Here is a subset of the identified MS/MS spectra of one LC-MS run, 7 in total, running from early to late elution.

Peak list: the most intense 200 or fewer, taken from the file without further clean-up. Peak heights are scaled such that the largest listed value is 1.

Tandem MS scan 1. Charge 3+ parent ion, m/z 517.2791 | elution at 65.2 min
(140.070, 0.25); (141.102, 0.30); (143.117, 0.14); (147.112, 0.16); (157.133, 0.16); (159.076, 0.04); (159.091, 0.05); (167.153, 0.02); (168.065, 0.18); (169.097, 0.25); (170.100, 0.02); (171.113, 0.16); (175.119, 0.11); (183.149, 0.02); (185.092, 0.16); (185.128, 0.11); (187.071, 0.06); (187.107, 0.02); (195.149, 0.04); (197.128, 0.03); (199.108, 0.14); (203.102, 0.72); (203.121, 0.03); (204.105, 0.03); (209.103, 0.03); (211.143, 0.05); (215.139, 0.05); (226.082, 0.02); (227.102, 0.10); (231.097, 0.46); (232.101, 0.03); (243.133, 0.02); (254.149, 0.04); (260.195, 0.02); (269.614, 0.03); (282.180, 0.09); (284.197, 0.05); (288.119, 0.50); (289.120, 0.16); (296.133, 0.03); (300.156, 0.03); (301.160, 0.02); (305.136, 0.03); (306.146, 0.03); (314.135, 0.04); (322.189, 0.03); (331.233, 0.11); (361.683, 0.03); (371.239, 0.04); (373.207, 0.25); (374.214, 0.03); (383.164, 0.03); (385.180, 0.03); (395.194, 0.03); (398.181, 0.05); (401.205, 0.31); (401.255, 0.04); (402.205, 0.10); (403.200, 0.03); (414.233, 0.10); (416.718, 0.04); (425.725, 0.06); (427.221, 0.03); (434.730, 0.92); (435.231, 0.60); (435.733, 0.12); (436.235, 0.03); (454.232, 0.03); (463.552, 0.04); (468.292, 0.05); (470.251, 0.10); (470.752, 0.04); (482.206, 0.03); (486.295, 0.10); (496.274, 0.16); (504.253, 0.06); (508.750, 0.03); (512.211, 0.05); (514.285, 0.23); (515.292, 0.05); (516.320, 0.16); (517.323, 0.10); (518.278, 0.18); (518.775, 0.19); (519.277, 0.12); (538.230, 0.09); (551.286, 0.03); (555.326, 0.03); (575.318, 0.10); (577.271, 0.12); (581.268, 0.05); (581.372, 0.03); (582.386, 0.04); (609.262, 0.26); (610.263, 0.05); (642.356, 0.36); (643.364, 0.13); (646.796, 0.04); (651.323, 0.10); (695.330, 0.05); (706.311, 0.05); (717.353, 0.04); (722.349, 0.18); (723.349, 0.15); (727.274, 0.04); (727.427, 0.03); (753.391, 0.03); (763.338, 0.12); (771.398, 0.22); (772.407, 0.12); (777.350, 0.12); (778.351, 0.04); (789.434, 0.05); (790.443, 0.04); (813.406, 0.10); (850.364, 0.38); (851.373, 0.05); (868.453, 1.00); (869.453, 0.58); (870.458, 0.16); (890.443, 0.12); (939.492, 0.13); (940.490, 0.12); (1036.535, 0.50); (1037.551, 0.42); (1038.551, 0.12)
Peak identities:
y1 147.112
y2 260.195
y3 331.233
y4 468.292
y5 555.326
y6 642.356
y7 771.398
y8 868.453
y8^2 434.730
y9 939.492
y9^2 470.251
y10 1036.535
y11^2 575.318
b2 231.097
b3 288.119
b4 401.205
b5 514.285
y7-18 753.391
y8-18^2 425.725
b5-18 496.274
a2 203.102
a4 373.207
a5 486.295
internal PA-28 141.102
internal GI-28 143.117
internal AI-28 157.133
internal EG-28 159.076
internal PA 169.097
internal GI 171.113
internal IP-28 183.149
internal AI 185.128
internal EG 187.071
internal PE-28 199.108
internal HA 209.103
internal IP 211.143
internal PE 227.102
internal IPA 282.180
internal GII 284.197
internal SHA 296.133
internal EGI 300.156
internal PES 314.135
internal HAI 322.189
internal SSHA 383.164
internal PAPE 395.194
internal PESSHA 609.262
internal PA+i 170.100
a2+i 204.105
b2+i 232.101
b3+i 289.120
a4+i 374.214
b4+i 402.205
y8^2+i 435.231
y8^2+2i 435.733
y8^2+3i 436.235
y9^2+i 470.752
b5+i 515.292
internal PESSHA+i 610.263
y6+i 643.364
y7+i 772.407
y8+i 869.453
y8+2i 870.458
y9+i 940.490
Hits:
1) TEGIIPAPESSHAIK [0.99]
Matched intensity: 68%; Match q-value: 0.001; Source protein: Tryptophan synthase beta chain (trpB, R9T513); Residues whose order the peaks leave open: T1-E2

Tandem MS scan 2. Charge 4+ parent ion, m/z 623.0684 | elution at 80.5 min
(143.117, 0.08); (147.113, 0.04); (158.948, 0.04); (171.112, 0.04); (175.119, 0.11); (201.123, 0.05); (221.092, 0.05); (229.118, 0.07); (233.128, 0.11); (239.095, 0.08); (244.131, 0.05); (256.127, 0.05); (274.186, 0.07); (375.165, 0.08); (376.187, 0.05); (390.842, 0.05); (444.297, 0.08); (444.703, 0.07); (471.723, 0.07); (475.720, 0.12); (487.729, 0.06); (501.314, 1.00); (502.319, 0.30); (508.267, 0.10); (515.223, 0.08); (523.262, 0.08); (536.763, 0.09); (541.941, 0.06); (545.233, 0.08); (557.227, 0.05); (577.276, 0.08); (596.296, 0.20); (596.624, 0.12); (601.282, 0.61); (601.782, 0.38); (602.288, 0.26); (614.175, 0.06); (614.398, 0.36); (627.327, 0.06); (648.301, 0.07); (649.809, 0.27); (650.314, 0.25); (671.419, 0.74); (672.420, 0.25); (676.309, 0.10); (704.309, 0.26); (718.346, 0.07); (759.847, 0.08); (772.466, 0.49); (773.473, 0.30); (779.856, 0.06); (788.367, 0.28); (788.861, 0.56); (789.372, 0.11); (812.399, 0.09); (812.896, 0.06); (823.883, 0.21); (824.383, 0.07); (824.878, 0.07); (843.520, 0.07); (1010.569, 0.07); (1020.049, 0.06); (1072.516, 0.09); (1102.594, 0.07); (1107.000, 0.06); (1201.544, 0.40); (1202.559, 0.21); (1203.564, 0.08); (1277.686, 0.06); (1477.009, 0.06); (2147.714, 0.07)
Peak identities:
y1 175.119
y2 274.186
y4 444.297
y5 501.314
y6 614.398
y7 671.419
y8 772.466
b2 229.118
b6 704.309
b8^2 444.703
b10 1072.516
b10^2 536.763
b11^2 601.282
b12^2 649.809
b14^2 759.847
b15^2 788.367
b16^2 823.883
y12-18 1010.569
b15-17^2 779.856
a2 201.123
internal GI-28 143.117
internal GI 171.112
internal YG 221.092
internal AAT 244.131
internal PSA 256.127
internal PYGG 375.165
y5+i 502.319
b11^2+i 601.782
b11^2+2i 602.288
b12^2+i 650.314
y7+i 672.420
y8+i 773.473
b16^2+i 824.383
b16^2+2i 824.878
Hits:
1) VESHNHPSAIEPYGGAATGIGGIVR [0.99]
Matched intensity: 66%; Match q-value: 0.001; Source protein: Phosphoribosylformylglycinamidine synthase subunit PurL (purL, M9SH71); Residues whose order the peaks leave open: V1-E2, S3-H6, P7-S8, A9-I10, Y13-G14, G22-I23

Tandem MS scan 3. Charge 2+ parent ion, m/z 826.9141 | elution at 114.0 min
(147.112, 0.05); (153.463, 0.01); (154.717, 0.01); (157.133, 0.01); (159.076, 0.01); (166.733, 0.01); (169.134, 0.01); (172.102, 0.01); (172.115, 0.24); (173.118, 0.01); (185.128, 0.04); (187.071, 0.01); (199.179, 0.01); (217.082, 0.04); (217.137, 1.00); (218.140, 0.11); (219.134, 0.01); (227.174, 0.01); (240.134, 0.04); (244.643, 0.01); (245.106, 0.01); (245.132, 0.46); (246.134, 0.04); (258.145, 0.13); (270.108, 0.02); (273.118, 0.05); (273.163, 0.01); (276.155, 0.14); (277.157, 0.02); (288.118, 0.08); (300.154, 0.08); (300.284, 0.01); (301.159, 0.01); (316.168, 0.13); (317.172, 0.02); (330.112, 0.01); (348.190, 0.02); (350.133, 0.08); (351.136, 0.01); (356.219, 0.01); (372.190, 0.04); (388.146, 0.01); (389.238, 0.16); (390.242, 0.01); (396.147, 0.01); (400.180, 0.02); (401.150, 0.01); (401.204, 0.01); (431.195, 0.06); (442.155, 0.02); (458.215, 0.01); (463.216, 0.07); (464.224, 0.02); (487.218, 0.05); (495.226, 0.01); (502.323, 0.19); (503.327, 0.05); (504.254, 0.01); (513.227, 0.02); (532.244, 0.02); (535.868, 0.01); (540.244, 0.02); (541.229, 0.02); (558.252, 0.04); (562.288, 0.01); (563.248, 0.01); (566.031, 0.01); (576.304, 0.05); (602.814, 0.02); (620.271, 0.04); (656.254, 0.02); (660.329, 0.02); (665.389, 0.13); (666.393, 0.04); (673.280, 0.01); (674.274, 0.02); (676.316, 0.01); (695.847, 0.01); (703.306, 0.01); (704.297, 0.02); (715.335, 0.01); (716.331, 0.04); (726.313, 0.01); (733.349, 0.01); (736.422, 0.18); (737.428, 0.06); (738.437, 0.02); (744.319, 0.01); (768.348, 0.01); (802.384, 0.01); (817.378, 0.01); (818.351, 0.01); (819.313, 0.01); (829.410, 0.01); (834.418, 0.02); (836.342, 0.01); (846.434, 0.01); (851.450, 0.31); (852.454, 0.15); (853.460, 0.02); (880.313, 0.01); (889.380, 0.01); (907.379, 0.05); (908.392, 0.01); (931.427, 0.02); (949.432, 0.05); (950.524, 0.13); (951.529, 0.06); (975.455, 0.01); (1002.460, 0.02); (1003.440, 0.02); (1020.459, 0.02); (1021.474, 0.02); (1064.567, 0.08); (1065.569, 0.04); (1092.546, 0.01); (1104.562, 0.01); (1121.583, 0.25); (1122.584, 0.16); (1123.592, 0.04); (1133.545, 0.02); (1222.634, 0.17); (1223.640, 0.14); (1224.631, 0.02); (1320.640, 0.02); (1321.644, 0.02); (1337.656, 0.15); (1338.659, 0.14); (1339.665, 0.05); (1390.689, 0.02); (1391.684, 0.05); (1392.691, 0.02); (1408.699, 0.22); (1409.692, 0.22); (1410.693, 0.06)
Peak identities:
y1 147.112
y2 276.155
y3 389.238
y4 502.323
y5 665.389
y6 736.422
y7 851.450
y8 950.524
y9 1064.567
y10 1121.583
y11 1222.634
y12 1337.656
y13 1408.699
b2 245.132
b3 316.168
b4 431.195
b5 532.244
b7 703.306
b8 802.384
y2-18 258.145
y7-17 834.418
y10-17 1104.562
y11-18^2 602.814
y12-17 1320.640
y12-18^2 660.329
y13-18 1390.689
y13-17 1391.684
y13-18^2 695.847
a2 217.137
internal LA-28 157.133
internal TG 159.076
internal LA 185.128
internal AD 187.071
internal LI-28 199.179
internal DT 217.082
internal LI 227.174
internal ADT-18 270.108
internal TGN 273.118
internal YL 277.157
internal ADT 288.118
internal LAD 300.154
internal AYL 348.190
internal DAY 350.133
internal LIE 356.219
internal TGNV 372.190
internal DTGN 388.146
internal NVDA 400.180
internal LADT 401.204
internal DAYL 463.216
a2+i 218.140
b2+i 246.134
internal LAD+i 301.159
b3+i 317.172
internal DAY+i 351.136
y3+i 390.242
internal DAYL+i 464.224
y4+i 503.327
y5+i 666.393
y6+i 737.428
y6+2i 738.437
y7+i 852.454
y7+2i 853.460
y8+i 951.529
y9+i 1065.569
y10+i 1122.584
y10+2i 1123.592
y11+i 1223.640
y12-17+i 1321.644
y12+i 1338.659
y12+2i 1339.665
y13-17+i 1392.691
y13+i 1409.692
y13+2i 1410.693
Hits:
1) MLADTGNVDAYLIEK [0.99]
Matched intensity: 83%; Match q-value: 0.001; Source protein: Elongation factor 1-alpha (tuf, R9TAT2); Residues whose order the peaks leave open: M1-L2

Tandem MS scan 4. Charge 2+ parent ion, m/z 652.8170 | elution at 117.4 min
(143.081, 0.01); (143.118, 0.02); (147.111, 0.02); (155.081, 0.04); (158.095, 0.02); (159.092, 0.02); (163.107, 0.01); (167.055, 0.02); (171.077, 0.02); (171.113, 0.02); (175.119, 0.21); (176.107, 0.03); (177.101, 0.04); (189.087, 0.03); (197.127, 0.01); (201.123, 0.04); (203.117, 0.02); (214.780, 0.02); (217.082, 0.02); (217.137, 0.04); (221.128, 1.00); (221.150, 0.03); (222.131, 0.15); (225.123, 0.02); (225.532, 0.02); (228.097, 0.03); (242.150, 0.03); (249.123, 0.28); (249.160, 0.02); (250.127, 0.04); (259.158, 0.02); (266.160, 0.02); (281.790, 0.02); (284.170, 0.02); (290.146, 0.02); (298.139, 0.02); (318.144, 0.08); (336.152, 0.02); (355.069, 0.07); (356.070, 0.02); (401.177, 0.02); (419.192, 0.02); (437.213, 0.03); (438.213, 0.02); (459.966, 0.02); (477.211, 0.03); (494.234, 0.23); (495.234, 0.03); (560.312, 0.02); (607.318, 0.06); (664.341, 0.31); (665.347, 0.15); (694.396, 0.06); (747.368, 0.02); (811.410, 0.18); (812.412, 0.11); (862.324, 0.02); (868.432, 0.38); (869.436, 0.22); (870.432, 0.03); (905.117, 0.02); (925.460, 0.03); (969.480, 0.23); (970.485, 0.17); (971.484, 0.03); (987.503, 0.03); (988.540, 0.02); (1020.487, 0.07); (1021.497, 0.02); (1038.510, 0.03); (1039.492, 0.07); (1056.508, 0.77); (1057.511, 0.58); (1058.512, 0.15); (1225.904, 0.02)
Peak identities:
y1 175.119
y2 290.146
y3 437.213
y4 494.234
y5 607.318
y6 664.341
y9 969.480
y10 1056.508
b2 249.123
b3 336.152
y1-17 158.095
y4-17 477.211
y10-18 1038.510
y10-17 1039.492
b3-18 318.144
b4-18 419.192
a2 221.128
internal GI-28 143.118
internal ST-18 171.077
internal GI 171.113
internal ST 189.087
a2+i 222.131
b2+i 250.127
y3+i 438.213
y4+i 495.234
y6+i 665.347
y9+i 970.485
y9+2i 971.484
y10+i 1057.511
y10+2i 1058.512
Hits:
1) TFSTGFGIGFDR [0.99]
Matched intensity: 71%; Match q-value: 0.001; Residues whose order the peaks leave open: T1-F2, T4-F6

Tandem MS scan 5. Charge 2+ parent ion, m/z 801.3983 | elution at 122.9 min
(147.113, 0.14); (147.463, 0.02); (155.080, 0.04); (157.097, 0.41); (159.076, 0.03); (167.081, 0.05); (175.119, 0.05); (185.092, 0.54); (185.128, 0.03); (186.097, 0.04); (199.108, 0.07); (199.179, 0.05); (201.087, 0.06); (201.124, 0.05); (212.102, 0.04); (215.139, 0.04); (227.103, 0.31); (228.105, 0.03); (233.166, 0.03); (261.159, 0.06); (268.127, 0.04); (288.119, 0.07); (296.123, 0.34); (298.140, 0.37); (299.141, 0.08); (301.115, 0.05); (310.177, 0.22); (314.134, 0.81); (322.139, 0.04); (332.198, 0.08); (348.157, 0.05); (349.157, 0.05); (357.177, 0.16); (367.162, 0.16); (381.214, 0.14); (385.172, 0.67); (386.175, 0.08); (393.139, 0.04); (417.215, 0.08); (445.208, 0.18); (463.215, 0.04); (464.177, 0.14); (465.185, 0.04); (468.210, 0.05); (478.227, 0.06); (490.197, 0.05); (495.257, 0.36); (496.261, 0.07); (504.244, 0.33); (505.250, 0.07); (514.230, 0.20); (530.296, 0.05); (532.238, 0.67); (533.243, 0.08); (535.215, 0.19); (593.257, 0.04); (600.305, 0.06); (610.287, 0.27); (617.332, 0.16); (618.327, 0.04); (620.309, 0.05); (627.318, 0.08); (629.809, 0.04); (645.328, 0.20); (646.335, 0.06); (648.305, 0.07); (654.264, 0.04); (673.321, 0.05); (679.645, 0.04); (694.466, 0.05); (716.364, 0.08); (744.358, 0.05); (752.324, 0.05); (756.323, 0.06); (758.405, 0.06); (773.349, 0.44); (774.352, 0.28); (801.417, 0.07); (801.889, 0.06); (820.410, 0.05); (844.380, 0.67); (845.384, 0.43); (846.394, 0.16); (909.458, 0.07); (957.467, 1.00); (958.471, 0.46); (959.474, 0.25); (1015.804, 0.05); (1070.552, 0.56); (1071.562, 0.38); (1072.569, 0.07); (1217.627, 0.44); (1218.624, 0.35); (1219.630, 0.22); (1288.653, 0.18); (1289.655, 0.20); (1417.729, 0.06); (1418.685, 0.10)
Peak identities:
y1 147.113
y2 310.177
y3 381.214
y4 495.257
y5 610.287
y6 773.349
y7 844.380
y8 957.467
y9 1070.552
y10 1217.627
y11 1288.653
b2 185.092
b3 314.134
b4 385.172
b5 532.238
b6 645.328
b7 758.405
y4-17 478.227
y5-17 593.257
y6-17 756.323
y10-18^2 600.305
b2-18 167.081
b3-18 296.123
b4-18 367.162
b5-18 514.230
b6-18 627.318
a2 157.097
a4 357.177
a5 504.244
a6 617.332
internal LA 185.128
internal PE-28 199.108
internal EA 201.087
internal PE 227.103
internal FI-28 233.166
internal FI 261.159
internal PEA 298.140
internal DNA 301.115
internal AFI 332.198
internal EAF 348.157
internal YDN 393.139
internal PEAF 445.208
internal AYDN 464.177
b2+i 186.097
internal PE+i 228.105
internal PEA+i 299.141
b4+i 386.175
internal AYDN+i 465.185
y4+i 496.261
a5+i 505.250
b5+i 533.243
b6+i 646.335
y6+i 774.352
y7+i 845.384
y7+2i 846.394
y8+i 958.471
y8+2i 959.474
y9+i 1071.562
y9+2i 1072.569
y10+i 1218.624
y10+2i 1219.630
y11+i 1289.655
Hits:
1) SPEAFILAYDNAYK [0.99]
Matched intensity: 88%; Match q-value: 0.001; Residues whose order the peaks leave open: S1-P2

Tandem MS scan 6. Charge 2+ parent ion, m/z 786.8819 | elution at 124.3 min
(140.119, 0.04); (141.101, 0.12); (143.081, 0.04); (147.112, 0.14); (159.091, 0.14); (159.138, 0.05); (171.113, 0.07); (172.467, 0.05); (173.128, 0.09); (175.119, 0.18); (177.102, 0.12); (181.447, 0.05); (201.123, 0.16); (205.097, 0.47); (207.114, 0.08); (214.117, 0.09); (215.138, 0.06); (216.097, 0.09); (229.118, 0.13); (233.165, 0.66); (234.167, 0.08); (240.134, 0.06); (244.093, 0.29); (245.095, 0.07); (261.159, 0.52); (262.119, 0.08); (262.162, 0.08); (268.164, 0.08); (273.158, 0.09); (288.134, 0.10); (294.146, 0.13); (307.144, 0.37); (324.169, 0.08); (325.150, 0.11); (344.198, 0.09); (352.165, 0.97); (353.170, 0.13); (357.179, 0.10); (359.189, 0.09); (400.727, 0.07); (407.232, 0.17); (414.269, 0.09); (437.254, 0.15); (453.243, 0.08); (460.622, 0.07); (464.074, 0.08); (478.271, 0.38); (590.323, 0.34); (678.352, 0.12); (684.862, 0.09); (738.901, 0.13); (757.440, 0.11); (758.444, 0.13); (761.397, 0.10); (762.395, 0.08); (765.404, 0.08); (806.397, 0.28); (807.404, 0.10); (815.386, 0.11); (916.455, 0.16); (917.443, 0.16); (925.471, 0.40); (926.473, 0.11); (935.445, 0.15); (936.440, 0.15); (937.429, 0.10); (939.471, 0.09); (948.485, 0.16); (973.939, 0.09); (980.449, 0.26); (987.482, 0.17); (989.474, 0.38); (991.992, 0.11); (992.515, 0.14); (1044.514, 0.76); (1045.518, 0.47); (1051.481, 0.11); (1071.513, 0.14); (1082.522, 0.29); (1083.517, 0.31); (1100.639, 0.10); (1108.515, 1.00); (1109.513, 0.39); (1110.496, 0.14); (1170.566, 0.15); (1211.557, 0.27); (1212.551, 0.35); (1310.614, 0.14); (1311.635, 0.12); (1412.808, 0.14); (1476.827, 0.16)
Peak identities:
y1 147.112
y2 294.146
y3 407.232
y4 478.271
y6 678.352
y9 980.449
y10 1051.481
y11 1108.515
b2 205.097
b3 352.165
y4-64 414.269
y9-64 916.455
y11-64 1044.514
a2 177.102
a3 324.169
b3+i 353.170
y11-64+i 1045.518
y11+i 1109.513
Hits:
1) FGFIGAGNMAEALM[+15.9949]K [0.99]
Matched intensity: 35%; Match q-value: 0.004; Residues whose order the peaks leave open: F1-G2, G7-M9, A10-E11

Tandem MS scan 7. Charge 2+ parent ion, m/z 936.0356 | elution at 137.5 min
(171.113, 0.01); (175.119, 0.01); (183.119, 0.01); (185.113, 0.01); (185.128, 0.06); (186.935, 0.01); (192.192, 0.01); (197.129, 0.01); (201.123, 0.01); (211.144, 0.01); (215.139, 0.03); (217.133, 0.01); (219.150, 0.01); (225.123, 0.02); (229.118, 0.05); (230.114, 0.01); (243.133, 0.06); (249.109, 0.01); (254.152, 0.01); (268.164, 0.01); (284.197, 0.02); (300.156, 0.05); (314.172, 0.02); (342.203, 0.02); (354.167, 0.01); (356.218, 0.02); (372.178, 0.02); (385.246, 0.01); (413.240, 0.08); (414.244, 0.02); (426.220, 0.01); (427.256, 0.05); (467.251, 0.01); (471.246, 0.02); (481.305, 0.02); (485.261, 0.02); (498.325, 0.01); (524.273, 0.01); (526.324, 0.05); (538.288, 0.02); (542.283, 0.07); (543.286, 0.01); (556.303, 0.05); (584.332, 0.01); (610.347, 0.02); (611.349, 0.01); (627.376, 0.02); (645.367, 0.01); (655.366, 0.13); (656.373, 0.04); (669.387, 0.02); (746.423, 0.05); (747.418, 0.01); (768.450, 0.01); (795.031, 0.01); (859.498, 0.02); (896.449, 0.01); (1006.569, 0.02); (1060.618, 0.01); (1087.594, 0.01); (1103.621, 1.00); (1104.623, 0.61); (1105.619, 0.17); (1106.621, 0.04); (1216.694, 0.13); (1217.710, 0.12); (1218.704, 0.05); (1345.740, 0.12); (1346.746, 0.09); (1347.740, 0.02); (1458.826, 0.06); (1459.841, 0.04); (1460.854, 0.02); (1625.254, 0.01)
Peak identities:
y1 175.119
y6 645.367
y7 746.423
y8 859.498
y9 1006.569
y10 1103.621
y11 1216.694
y12 1345.740
y13 1458.826
b2 185.128
b3 284.197
b4 413.240
b5 526.324
b6 655.366
b7 768.450
a4 385.246
a5 498.325
internal AV 171.113
internal LT-18 197.129
internal TV 201.123
internal IP 211.144
internal LT 215.139
internal EL-18 225.123
internal VE 229.118
internal EL 243.133
internal AVE 300.156
internal VEL 342.203
internal ELE-18 354.167
internal LEI 356.218
internal ELE 372.178
internal VELE 471.246
internal ELEI 485.261
b4+i 414.244
b6+i 656.373
y10+i 1104.623
y10+2i 1105.619
y10+3i 1106.621
y12+i 1346.746
y12+2i 1347.740
y13+i 1459.841
y13+2i 1460.854
Hits:
1) LAVELEIPFLTTVQAAR [0.99]
Matched intensity: 83%; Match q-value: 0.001; Residues whose order the peaks leave open: L1-A2, T12-A16

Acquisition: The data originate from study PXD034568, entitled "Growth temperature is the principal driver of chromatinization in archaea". Recorded for this sample: organism: Methanomassiliicoccus luminyensis; strain: DSM 25720; material: cells; extract: whole cell extract; time: 10 days growth. Protease for the digest: trypsin. Instrument: Q Exactive; fragmentation: HCD.